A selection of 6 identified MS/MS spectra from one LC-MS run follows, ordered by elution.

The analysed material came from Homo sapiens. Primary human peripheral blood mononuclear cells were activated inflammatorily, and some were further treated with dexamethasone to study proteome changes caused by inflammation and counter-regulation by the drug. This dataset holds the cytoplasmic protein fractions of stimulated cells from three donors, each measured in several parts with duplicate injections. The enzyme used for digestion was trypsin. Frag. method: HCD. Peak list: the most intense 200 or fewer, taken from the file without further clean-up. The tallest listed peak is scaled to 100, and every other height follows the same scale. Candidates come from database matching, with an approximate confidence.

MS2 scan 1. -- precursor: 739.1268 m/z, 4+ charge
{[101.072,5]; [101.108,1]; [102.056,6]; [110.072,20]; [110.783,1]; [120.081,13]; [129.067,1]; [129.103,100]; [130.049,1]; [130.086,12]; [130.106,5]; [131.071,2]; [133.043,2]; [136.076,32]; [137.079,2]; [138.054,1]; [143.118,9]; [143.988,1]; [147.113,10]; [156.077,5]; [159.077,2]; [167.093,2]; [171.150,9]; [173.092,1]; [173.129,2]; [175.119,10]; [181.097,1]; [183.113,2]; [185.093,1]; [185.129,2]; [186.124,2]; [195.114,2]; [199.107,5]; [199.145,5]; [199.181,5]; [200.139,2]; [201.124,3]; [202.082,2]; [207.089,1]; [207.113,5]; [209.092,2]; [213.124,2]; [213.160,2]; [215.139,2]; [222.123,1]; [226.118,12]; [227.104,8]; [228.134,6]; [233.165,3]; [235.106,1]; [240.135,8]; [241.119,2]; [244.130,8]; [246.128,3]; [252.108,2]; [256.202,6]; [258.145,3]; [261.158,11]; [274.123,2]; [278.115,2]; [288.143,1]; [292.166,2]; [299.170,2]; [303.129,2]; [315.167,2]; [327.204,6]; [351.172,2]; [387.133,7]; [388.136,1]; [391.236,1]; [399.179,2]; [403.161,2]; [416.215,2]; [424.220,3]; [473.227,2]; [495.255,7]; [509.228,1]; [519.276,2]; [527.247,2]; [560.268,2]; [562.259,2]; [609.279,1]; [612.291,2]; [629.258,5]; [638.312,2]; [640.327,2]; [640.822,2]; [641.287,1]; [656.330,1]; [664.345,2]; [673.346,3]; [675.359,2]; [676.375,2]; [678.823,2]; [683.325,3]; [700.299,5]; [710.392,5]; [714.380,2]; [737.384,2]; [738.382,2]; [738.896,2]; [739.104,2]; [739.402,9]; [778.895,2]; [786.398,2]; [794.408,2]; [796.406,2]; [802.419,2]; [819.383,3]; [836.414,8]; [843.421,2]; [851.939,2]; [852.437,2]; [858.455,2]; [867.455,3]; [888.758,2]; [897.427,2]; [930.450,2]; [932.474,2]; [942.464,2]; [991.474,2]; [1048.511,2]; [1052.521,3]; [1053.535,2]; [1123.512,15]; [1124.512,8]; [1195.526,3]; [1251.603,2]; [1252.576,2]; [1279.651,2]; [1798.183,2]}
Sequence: KETSNLYKLQFHNVKPEC[Carbamidomethyl]LEAYNK, 0.99
Calculated mass: 2952.4804 Da; Share of listed intensity explained: 59%; Cleavages seen: 14 of 23; Species: Homo sapiens
Fragment matches:
  147.113 y1
  261.158 y2
  424.220 y3
  495.255 y4
  737.384 y6
  897.427 y7
  1123.512 y9
  562.259 y9^2
  1251.603 y10
  942.464 y23^3
  258.145 b2
  560.268 b5
  673.346 b6
  836.414 b7
  802.419 b13^2
  851.939 b14^2
  129.103 y1-18
  130.086 y1-17
  244.130 y2-17
  930.450 y15-17^2
  240.135 b2-18
  241.119 b2-17
  656.330 b6-17
  819.383 b7-17
  101.108 a1
  303.129 internal TSN
  315.167 internal SNL
  387.133 internal PEC[Carbamidomethyl]
  399.179 internal FHN
  416.215 internal TSNL
  629.258 internal PEC[Carbamidomethyl]LE
  700.299 internal PEC[Carbamidomethyl]LEA
  101.072 imm Q
  102.056 imm E
  110.072 imm H
  120.081 imm F
  133.043 imm C(cam)
  136.076 imm Y
  130.106 y1-18 isotope
  137.079 imm Y isotope
  388.136 internal PEC[Carbamidomethyl] isotope
  738.382 y6 isotope
  852.437 b14^2 isotope
  1124.512 y9 isotope

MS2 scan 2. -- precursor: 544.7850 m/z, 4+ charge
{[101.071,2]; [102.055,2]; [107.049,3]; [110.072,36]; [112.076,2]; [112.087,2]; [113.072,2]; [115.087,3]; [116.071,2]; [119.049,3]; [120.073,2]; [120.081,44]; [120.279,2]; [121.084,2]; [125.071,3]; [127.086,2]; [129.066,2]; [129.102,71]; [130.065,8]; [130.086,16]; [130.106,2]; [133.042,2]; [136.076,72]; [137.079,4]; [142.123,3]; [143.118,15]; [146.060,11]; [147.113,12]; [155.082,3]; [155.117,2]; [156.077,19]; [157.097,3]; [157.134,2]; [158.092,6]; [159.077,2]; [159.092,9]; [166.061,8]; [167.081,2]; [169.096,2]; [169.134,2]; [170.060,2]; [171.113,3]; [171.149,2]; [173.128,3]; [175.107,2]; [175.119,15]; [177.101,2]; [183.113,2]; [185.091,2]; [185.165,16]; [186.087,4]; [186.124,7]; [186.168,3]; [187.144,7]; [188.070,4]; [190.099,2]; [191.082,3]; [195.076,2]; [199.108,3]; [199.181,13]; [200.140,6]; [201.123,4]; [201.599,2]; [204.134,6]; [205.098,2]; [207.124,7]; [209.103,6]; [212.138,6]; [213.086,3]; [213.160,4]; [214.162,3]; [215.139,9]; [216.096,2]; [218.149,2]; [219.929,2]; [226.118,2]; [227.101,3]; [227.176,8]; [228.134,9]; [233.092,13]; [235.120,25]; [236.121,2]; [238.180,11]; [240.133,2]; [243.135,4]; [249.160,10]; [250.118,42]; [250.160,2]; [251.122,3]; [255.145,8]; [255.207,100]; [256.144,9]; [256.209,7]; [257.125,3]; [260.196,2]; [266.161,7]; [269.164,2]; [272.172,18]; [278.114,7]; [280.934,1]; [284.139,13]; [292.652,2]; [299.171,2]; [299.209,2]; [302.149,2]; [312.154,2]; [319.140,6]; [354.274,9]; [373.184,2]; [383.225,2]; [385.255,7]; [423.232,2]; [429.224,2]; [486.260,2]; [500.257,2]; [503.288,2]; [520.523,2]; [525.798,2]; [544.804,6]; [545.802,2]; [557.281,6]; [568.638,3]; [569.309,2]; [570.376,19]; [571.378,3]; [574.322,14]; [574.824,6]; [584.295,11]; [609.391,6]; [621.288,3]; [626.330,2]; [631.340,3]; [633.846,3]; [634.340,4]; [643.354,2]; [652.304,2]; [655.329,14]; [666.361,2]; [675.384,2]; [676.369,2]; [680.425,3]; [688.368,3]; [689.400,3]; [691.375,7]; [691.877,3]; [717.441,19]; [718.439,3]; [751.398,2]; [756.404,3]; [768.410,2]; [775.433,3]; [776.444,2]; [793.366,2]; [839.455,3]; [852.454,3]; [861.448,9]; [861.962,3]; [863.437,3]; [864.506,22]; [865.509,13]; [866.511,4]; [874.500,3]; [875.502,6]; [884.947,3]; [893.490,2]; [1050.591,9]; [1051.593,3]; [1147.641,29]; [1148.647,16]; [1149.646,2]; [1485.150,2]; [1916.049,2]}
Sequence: NYIEM[Oxidation]KPHPWFFGKIPR, 0.99
Calculated mass: 2175.1088 Da; Share of listed intensity explained: 38%; Cleavages seen: 10 of 16; Species: Homo sapiens
Fragment matches:
  175.119 y1
  272.172 y2
  385.255 y3
  570.376 y5
  717.441 y6
  864.506 y7
  1050.591 y8
  525.798 y8^2
  1147.641 y9
  574.322 y9^2
  383.225 y9^3
  691.375 y11^2
  278.114 b2
  158.092 y1-17
  255.145 y2-17
  634.340 y10-17^2
  884.947 y14-17^2
  373.184 b3-18
  250.118 a2
  299.209 internal GKI
  102.055 imm E
  110.072 imm H
  112.087 imm R-17
  120.081 imm F
  136.076 imm Y
  159.092 imm W
  121.084 imm F isotope
  137.079 imm Y isotope
  251.122 a2 isotope
  571.378 y5 isotope
  574.824 y9^2 isotope
  691.877 y11^2 isotope
  718.439 y6 isotope
  865.509 y7 isotope
  866.511 y7 2nd isotope
  1051.593 y8 isotope
  1148.647 y9 isotope
  1149.646 y9 2nd isotope

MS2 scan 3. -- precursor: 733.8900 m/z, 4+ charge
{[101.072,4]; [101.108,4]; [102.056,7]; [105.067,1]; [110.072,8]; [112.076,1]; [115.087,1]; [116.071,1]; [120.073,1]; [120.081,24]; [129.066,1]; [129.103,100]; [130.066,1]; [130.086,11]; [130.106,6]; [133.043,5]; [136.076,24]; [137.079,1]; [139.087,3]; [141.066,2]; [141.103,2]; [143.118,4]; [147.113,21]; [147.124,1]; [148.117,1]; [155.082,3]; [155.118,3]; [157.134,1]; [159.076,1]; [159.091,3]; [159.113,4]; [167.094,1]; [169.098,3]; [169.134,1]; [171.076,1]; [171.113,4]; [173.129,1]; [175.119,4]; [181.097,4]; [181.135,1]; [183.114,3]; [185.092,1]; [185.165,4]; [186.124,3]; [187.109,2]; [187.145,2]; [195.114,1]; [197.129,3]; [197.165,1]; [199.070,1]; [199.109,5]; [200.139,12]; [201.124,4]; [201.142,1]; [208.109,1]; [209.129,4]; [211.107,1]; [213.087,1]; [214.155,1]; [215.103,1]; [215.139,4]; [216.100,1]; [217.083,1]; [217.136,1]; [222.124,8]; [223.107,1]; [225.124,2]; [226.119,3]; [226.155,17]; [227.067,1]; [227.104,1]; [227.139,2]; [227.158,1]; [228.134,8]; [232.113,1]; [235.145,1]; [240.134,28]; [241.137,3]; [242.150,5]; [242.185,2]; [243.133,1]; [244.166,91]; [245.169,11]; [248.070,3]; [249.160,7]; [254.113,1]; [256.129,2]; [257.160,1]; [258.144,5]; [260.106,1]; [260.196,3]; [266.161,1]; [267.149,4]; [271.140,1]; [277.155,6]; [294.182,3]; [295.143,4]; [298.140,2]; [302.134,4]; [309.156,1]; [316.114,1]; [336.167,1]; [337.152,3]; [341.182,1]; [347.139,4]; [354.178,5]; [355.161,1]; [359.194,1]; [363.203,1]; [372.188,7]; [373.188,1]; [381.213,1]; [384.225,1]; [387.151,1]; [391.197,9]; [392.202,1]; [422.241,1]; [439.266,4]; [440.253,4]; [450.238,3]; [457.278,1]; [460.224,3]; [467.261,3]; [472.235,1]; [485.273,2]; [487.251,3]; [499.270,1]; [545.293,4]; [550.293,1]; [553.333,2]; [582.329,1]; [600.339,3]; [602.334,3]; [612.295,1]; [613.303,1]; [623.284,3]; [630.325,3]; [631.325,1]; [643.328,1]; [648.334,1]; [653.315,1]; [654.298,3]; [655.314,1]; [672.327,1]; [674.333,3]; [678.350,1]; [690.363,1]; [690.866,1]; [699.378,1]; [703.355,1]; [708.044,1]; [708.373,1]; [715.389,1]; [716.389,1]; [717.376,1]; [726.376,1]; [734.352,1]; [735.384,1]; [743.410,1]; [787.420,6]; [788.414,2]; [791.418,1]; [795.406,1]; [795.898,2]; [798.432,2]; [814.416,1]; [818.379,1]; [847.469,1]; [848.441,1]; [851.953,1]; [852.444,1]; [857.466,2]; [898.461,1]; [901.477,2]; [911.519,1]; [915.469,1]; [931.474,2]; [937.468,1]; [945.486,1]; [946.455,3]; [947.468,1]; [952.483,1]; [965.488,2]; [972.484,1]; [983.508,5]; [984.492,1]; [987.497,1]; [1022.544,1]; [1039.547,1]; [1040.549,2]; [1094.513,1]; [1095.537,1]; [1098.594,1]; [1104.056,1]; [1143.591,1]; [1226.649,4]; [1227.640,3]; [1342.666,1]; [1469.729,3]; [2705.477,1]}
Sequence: EKNLYLSC[Carbamidomethyl]VLKDDKPTLQLESVDPK, 0.90
Calculated mass: 2931.5263 Da; Share of listed intensity explained: 55%; Cleavages seen: 12 of 24; Species: Homo sapiens
Fragment matches:
  147.113 y1
  244.166 y2
  359.194 y3
  545.293 y5
  674.333 y6
  787.420 y7
  915.469 y8
  258.144 b2
  372.188 b3
  485.273 b4
  648.334 b5
  381.213 b6^2
  129.103 y1-18
  130.086 y1-17
  226.155 y2-18
  227.139 y2-17
  341.182 y3-18
  440.253 y4-18
  898.461 y8-17
  240.134 b2-18
  354.178 b3-18
  355.161 b3-17
  467.261 b4-18
  630.325 b5-18
  743.410 b6-18
  102.056 a1
  457.278 a4
  302.134 internal SVD
  347.139 internal SC[Carbamidomethyl]V
  373.188 internal C[Carbamidomethyl]VL
  391.197 internal NLY
  460.224 internal LSC[Carbamidomethyl]V
  487.251 internal KDDK
  553.333 internal PTLQL
  101.072 imm Q
  101.108 imm K
  133.043 imm C(cam)
  136.076 imm Y
  130.106 y1-18 isotope
  137.079 imm Y isotope
  148.117 y1 isotope
  241.137 b2-18 isotope
  245.169 y2 isotope
  392.202 internal NLY isotope
  631.325 b5-18 isotope

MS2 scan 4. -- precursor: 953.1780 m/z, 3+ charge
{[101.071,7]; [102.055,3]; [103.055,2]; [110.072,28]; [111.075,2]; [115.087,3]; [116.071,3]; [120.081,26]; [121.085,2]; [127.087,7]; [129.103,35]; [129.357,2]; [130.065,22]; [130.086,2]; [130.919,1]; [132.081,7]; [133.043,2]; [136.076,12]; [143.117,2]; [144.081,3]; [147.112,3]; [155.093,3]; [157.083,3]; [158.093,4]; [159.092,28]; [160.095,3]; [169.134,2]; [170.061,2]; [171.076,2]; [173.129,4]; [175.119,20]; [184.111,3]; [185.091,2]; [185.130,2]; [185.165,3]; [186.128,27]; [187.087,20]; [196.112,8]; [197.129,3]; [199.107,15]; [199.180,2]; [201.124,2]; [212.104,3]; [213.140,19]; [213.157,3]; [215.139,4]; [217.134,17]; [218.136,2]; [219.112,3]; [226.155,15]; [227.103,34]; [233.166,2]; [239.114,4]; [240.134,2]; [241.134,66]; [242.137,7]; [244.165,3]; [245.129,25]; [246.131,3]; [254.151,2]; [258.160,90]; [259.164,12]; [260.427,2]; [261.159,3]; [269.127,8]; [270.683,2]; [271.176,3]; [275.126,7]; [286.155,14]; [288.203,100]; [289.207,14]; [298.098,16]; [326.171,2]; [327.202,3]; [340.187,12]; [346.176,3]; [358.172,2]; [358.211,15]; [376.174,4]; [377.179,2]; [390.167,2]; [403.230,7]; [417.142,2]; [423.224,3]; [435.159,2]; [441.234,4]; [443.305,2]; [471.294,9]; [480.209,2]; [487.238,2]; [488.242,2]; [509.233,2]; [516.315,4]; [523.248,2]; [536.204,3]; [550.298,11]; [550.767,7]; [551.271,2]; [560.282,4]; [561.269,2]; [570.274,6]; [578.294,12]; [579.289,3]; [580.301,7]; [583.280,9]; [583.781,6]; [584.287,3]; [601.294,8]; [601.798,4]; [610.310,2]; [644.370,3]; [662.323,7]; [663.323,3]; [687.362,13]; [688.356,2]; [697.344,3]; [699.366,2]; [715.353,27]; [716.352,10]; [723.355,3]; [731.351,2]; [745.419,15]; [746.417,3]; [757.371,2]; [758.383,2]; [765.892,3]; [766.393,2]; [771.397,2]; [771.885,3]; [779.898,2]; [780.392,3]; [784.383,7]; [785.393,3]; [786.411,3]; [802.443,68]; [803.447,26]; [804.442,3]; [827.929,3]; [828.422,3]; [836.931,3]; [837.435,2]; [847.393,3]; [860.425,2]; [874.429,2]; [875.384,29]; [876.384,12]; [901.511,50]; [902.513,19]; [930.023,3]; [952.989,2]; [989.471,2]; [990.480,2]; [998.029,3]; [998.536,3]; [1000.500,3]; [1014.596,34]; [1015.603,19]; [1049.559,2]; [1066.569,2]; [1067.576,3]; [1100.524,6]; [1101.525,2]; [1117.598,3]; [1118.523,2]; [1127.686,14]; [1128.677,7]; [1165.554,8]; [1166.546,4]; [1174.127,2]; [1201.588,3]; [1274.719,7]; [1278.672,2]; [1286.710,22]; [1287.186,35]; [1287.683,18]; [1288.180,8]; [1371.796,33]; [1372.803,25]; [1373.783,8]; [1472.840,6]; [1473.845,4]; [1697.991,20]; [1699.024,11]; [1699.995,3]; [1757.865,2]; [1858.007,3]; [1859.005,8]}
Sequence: WVPEITHHC[Carbamidomethyl]PKTPFLLVGTQIDLR, 0.99
Calculated mass: 2856.5109 Da; Share of listed intensity explained: 58%; Cleavages seen: 16 of 23; Species: Homo sapiens
Fragment matches:
  175.119 y1
  288.203 y2
  403.230 y3
  516.315 y4
  644.370 y5
  745.419 y6
  802.443 y7
  901.511 y8
  1014.596 y9
  1127.686 y10
  1371.796 y12
  1472.840 y13
  1697.991 y15
  1858.007 y16
  1066.569 y18^2
  286.155 b2
  1000.500 b8
  158.093 y1-17
  271.176 y2-17
  423.224 b7-18^2
  258.160 a2
  169.134 internal VP-28
  197.129 internal VP
  199.107 internal TP
  215.139 internal IT
  217.134 internal PF-28
  226.155 internal PK
  227.103 internal PE
  233.166 internal FL-28
  239.114 internal TH
  245.129 internal PF
  261.159 internal FL
  275.126 internal HH
  298.098 internal HC[Carbamidomethyl]
  326.171 internal VPE
  327.202 internal PKT
  340.187 internal PEI
  346.176 internal TPF
  358.211 internal PFL
  376.174 internal THH
  435.159 internal HHC[Carbamidomethyl]
  441.234 internal PEIT
  471.294 internal PFLL
  523.248 internal HC[Carbamidomethyl]PK
  536.204 internal THHC[Carbamidomethyl]
  578.294 internal PEITH
  715.353 internal PEITHH
  101.071 imm Q
  102.055 imm E
  110.072 imm H
  120.081 imm F
  133.043 imm C(cam)
  159.092 imm W
  111.075 imm H isotope
  121.085 imm F isotope
  160.095 imm W isotope
  218.136 internal PF-28 isotope
  246.131 internal PF isotope
  259.164 a2 isotope
  289.207 y2 isotope
  377.179 internal THH isotope
  716.352 internal PEITHH isotope
  746.417 y6 isotope
  803.447 y7 isotope
  902.513 y8 isotope
  1015.603 y9 isotope
  1372.803 y12 isotope
  1473.845 y13 isotope

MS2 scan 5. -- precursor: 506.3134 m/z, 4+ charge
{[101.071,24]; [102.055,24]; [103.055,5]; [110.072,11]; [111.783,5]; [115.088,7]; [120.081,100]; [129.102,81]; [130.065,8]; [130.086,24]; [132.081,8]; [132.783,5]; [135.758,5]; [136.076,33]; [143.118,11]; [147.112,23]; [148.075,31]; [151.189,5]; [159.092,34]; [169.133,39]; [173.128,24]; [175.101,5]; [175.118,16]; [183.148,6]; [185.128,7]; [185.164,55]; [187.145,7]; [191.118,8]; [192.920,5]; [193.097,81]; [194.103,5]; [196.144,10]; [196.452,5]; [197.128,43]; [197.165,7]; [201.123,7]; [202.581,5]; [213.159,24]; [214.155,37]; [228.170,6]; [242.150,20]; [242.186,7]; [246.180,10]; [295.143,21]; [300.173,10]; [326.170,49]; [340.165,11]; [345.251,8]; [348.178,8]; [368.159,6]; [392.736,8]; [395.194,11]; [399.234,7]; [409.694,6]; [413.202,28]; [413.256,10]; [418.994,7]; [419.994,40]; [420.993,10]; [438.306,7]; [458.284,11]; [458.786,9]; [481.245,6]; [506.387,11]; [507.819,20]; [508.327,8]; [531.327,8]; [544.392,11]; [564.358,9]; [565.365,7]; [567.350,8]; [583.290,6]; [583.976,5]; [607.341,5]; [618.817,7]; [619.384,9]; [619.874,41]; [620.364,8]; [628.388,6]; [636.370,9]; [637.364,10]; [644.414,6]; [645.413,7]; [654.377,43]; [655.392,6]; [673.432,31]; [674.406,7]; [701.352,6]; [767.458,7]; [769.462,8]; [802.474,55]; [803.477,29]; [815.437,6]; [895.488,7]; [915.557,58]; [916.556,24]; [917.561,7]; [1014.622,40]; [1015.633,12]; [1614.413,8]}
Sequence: KLPVESIQIVLEELRKK, 0.99
Calculated mass: 2021.2249 Da; Share of listed intensity explained: 41%; Cleavages seen: 12 of 16; Species: Homo sapiens
Fragment matches:
  147.112 y1
  544.392 y4
  673.432 y5
  802.474 y6
  915.557 y7
  458.284 y7^2
  1014.622 y8
  564.358 y9^2
  628.388 y10^2
  242.186 b2
  438.306 b4
  567.350 b5
  654.377 b6
  767.458 b7
  129.102 y1-18
  130.086 y1-17
  392.736 y6-18^2
  619.384 y10-18^2
  619.874 y10-17^2
  636.370 b6-18
  326.170 internal PVE
  399.234 internal ELR
  413.202 internal PVES
  101.071 imm Q
  102.055 imm E
  458.786 y7^2 isotope
  803.477 y6 isotope
  916.556 y7 isotope
  917.561 y7 2nd isotope
  1015.633 y8 isotope

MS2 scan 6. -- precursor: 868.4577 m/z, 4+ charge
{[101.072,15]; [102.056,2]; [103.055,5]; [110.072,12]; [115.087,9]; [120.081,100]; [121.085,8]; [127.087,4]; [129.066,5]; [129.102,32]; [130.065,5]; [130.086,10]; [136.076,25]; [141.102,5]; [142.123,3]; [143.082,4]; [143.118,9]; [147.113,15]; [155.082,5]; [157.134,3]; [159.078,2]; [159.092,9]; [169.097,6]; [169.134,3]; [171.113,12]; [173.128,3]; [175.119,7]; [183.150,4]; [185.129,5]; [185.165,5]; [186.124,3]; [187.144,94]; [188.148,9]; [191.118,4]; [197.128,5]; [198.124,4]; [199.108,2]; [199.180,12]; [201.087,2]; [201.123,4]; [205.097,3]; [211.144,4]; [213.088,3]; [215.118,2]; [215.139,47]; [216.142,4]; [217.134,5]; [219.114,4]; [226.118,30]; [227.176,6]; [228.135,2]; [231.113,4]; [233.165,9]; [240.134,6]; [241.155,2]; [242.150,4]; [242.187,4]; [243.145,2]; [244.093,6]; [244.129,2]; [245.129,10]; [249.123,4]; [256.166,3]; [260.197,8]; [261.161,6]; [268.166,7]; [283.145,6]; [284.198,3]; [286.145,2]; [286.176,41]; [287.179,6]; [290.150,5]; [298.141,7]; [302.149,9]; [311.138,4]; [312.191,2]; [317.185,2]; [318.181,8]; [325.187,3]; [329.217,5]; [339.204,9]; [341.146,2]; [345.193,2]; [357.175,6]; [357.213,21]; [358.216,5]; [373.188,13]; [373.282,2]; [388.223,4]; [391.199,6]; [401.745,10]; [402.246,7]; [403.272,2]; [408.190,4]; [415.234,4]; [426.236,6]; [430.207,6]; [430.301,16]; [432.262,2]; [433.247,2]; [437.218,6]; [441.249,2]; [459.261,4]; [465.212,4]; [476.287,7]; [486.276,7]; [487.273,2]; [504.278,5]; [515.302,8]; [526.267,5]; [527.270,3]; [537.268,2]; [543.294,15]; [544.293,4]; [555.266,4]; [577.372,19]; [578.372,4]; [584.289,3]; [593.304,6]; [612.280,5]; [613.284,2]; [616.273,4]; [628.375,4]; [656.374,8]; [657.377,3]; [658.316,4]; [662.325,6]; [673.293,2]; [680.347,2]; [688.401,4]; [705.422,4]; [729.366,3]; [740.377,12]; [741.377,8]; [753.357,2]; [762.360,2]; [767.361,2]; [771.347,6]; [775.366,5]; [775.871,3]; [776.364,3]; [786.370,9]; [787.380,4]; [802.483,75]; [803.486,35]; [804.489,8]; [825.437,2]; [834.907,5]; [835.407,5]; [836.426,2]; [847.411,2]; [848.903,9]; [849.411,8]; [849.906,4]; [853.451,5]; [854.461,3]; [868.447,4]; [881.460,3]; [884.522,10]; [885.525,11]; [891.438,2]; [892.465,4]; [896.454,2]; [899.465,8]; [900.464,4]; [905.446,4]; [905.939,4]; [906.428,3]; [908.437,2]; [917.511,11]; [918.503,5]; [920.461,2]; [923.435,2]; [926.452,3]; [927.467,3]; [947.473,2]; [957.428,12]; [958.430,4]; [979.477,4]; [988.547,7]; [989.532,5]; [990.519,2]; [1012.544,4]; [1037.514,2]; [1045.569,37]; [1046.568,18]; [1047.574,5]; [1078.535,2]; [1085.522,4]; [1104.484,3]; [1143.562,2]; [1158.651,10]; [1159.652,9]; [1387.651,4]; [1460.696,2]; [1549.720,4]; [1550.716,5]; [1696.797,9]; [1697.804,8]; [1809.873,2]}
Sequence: TLAAFPAEKESEWKGPFYFILGADPQFGLIK, 0.99
Calculated mass: 3469.7962 Da; Share of listed intensity explained: 71%; Cleavages seen: 15 of 30; Species: Homo sapiens
Fragment matches:
  147.113 y1
  260.197 y2
  373.282 y3
  187.144 y3^2
  430.301 y4
  577.372 y5
  802.483 y7
  401.745 y7^2
  917.511 y8
  459.261 y8^2
  988.547 y9
  1045.569 y10
  1158.651 y11
  215.139 b2
  286.176 b3
  357.213 b4
  504.278 b5
  1460.696 b13
  129.102 y1-18
  130.086 y1-17
  242.187 y2-18
  688.401 y6-17
  197.128 b2-18
  268.166 b3-18
  339.204 b4-18
  486.276 b5-18
  329.217 a4
  476.287 a5
  115.087 internal AA-28
  127.087 internal GP-28
  129.066 internal GA
  141.102 internal PA-28
  143.082 internal AA
  143.118 internal LG-28
  155.082 internal GP
  157.134 internal LA-28
  169.097 internal PA
  171.113 internal LG
  185.129 internal LA
  186.124 internal KG
  191.118 internal AF-28
  198.124 internal PQ-28
  199.180 internal IL-28
  201.087 internal AE
  205.097 internal FG
  213.088 internal DP
  217.134 internal FP-28
  219.114 internal AF
  226.118 internal PQ
  227.176 internal IL
  233.165 internal FI-28
  242.150 internal LGA
  244.093 internal GAD
  245.129 internal FP
  256.166 internal LAA
  261.161 internal FI
  283.145 internal FY-28
  284.198 internal ILG
  290.150 internal AAF
  298.141 internal PAE
  302.149 internal GPF
  311.138 internal FY
  318.181 internal FGL
  341.146 internal DPQ
  357.175 internal LGAD
  373.188 internal PQF
  408.190 internal PFY
  426.236 internal PAEK
  430.207 internal PQFG
  465.212 internal GPFY
  543.294 internal PQFGL
  656.374 internal PQFGLI
  101.072 imm Q
  102.056 imm E
  120.081 imm F
  136.076 imm Y
  159.092 imm W
  121.085 imm F isotope
  216.142 b2 isotope
  287.179 b3 isotope
  358.216 b4 isotope
  402.246 y7^2 isotope
  544.293 internal PQFGL isotope
  578.372 y5 isotope
  657.377 internal PQFGLI isotope
  803.486 y7 isotope
  804.489 y7 2nd isotope
  1046.568 y10 isotope
  1047.574 y10 2nd isotope
  1159.652 y11 isotope